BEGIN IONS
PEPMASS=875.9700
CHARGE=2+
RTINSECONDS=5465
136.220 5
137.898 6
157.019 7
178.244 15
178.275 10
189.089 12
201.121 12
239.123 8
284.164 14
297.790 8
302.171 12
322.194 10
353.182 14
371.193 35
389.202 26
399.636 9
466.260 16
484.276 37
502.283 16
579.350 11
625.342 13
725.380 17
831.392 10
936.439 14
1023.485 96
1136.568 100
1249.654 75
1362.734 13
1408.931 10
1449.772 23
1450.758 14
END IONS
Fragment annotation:
936.44: y7
1023.49: y8
1136.57: y9
1249.65: y10
1362.73: y11
1449.77: y12
725.38: y12(2+)
189.09: b2
302.17: b3
389.20: b4
502.28: b5
284.16: b3-H2O
371.19: b4-H2O
484.28: b5-H2O
Top candidate: STISIIISNNEEKFR
ID confidence: 99%
Explained intensity: 73%; Neutral mass: 1749.925 Da

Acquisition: The digestion used trypsin. The data were collected using HCD fragmentation.